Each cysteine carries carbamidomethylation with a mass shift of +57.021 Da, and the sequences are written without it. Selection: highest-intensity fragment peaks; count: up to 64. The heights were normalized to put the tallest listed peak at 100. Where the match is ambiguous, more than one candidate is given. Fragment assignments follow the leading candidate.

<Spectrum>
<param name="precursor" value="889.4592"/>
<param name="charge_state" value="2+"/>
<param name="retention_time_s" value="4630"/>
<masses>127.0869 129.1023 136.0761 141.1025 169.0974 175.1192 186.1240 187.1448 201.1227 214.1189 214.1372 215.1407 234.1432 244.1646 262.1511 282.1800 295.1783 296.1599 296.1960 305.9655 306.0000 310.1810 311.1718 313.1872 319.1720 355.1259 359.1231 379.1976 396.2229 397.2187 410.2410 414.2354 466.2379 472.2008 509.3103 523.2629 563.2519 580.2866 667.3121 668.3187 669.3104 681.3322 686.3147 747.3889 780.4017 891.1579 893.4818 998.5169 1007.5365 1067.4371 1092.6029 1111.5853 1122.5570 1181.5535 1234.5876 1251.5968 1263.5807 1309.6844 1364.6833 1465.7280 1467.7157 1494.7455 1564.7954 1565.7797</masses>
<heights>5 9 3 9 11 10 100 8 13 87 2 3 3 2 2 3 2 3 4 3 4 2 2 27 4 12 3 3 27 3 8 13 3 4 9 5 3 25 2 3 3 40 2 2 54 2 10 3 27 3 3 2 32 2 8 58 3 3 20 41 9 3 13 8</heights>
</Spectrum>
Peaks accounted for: 175.12 [y1 +R] | 262.15 [y2 +S] | 319.17 [y3 +G] | 466.24 [y4 +F] | 523.26 [y5 +G] | 580.29 [y6 +G] | 681.33 [y7 +T] | 780.40 [y8 +V] | 893.48 [y9 +I] | 1007.54 [y10 +N] | 1122.56 [y11 +D] | 1251.60 [y12 +E] | 1364.68 [y13 +I] | 1465.73 [y14 +T] | 1564.80 [y15 +V] | 214.12 [b2 +NV] | 313.19 [b3 +V] | 414.24 [b4 +T] | 998.52 [b9] | 563.25 [y6-17] | 295.18 [b3-18] | 296.16 [b3-17] | 396.22 [b4-18] | 509.31 [b5-18] | 186.12 [a2] | 187.14 [int. TI-28] | 201.12 [int. VT] | 215.14 [int. TI] | 359.12 [int. EDN] | 472.20 [int. IEDN]
Assignment: NVVTIEDNIVTGGFGSR [very strong]
Mods: none | Formula: C76H124N22O27 | Explained intensity: 82% | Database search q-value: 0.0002 | Source protein: 1-deoxy-D-xylulose-5-phosphate synthase (dxs, Q18B68) | Residues: 552-568 | Taxon: Clostridioides difficile | Observed mass: 1776.904 Da | Residues whose order the peaks leave open: N1-V2

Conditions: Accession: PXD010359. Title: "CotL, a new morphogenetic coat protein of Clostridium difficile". The sample material stems from Clostridioides difficile 630. Sample conditions: strain: 630; material: spores; extract: total spore proteins, urea 8 M. Cleavage enzyme: trypsin. Instrument and fragmentation method: Q Exactive HF, HCD.